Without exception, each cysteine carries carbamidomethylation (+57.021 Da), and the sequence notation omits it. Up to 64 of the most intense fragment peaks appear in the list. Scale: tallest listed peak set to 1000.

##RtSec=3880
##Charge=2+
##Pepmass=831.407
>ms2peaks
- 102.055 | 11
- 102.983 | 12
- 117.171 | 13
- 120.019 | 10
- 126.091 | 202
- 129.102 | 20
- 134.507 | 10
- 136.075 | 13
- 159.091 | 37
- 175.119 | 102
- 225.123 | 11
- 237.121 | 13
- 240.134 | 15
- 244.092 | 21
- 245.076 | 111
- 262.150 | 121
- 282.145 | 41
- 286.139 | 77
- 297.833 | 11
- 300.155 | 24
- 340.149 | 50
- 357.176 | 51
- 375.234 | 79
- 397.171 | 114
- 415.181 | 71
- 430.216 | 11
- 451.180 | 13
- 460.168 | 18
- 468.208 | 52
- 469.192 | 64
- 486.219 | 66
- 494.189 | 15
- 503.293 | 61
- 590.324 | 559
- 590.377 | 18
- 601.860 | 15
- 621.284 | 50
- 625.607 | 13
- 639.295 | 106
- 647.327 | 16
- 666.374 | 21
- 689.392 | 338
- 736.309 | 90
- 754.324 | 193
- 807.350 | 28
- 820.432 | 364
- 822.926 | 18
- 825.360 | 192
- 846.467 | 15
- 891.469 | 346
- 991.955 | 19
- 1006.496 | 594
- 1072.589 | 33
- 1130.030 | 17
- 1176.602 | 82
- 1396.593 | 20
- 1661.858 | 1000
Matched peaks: 175.119 -> y1 | 262.150 -> y2 | 375.234 -> y3 | 503.293 -> y4 | 590.324 -> y5 | 689.392 -> y6 | 820.432 -> y7 | 891.469 -> y8 | 1006.496 -> y9 | 1176.602 -> y10 | 357.176 -> b3 | 486.219 -> b4 | 225.123 -> b2-NH3 | 340.149 -> b3-NH3 | 468.208 -> b4-H2O | 469.192 -> b4-NH3 | 639.295 -> b5-NH3 | 754.324 -> b6-NH3 | 825.360 -> b7-NH3 | 245.076 -> int DE | 282.145 -> int EK[Acetyl]-H2O | 286.139 -> int K[Acetyl]D | 300.155 -> int EK[Acetyl] | 397.171 -> int DEK[Acetyl]-H2O | 415.181 -> int DEK[Acetyl] | 102.055 -> imm(E) | 126.091 -> imm(K(ac)-NH3)
Putative IDs:
* QLDEK[Acetyl]DAMVSQLSR (0.99)
Calculated monoisotopic mass: 1660.8090 Da
Matched intensity: 72%
Bonds covered: 11 of 13
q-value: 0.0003
Protein: Myosin-4 (Myh4, Q5SX39)
Position in protein: 1294-1307
Precursor neutral mass: 1660.799 Da
Residues whose order the peaks leave open: Q1-D3

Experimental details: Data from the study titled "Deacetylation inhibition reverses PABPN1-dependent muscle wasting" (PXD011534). The specimen is from Mus musculus. Sample conditions: genotype: PABPN1 knockdown (shRNA); extract: acetyl-lysine peptide enrichment. Enzyme used for proteolysis: trypsin. Acquisition instrument: Q Exactive.